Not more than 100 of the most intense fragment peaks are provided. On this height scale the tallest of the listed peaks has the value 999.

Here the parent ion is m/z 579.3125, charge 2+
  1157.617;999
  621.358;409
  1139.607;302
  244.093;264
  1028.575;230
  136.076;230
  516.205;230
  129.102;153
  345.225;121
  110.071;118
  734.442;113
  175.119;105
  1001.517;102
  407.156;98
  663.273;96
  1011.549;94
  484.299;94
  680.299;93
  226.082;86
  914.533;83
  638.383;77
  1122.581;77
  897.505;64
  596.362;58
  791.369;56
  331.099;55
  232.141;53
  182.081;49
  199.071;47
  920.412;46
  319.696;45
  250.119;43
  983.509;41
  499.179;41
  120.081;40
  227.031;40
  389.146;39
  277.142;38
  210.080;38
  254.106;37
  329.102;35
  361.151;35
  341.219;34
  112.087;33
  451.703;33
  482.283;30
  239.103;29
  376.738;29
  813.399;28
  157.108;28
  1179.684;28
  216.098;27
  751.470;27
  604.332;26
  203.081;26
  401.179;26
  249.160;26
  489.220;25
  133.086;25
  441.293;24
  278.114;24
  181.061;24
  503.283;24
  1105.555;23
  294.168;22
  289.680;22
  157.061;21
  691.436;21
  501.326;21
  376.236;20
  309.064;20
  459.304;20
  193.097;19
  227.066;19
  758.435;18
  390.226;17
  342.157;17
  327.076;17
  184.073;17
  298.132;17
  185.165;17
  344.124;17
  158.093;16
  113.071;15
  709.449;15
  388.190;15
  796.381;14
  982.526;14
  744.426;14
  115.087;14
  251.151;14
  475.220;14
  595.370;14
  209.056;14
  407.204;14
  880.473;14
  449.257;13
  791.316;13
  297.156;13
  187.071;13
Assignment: ENYIHRIGR
Posterior probability: 99%
Mods: none
Chemical formula: C50H80N18O14
Calculated mass: 1156.6101 Da
Bonds covered: 8 of 8
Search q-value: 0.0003
Neutral mass: 1156.610 Da
Assignments: imm H at 110.071 | imm R-NH3 at 112.087 | imm Y at 136.076 | y1-H2O at 157.108 | y1-NH3 at 158.093 | y1 at 175.119 | a2 at 216.098 | b2-H2O at 226.082 | b2-NH3 at 227.066 | y2 at 232.141 | b2 at 244.093 | int. NY-CO at 250.119 | int. IH at 251.151 | int. NY at 278.114 | int. HR at 294.168 | y5^2 at 319.696 | y3 at 345.225 | y6^2 at 376.236 | b3-H2O at 389.146 | b3 at 407.156 | b6^2 at 407.204 | y7-NH3^2 at 449.257 | y4-NH3 at 484.299 | y4 at 501.326 | y5-NH3 at 621.358 | y5 at 638.383 | y6-NH3 at 734.442 | y6 at 751.470 | b6-NH3 at 796.381 | b6 at 813.399 | y7-NH3 at 897.505 | y7 at 914.533 | b8 at 983.509 | y8-NH3 at 1011.549 | y8 at 1028.575 | prec at 1157.617

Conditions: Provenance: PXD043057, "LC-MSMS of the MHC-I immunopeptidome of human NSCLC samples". organism=Homo sapiens. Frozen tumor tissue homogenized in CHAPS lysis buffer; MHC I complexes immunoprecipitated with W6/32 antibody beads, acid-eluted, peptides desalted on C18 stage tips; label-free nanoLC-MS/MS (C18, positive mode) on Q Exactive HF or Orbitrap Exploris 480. Sample details: material: lung tumor tissue; clinical group: non-small cell lung carcinoma; extract: MHC class I immunoprecipitation (W6/32), eluted peptides. Take into account that no protease digestion was applied to these peptides.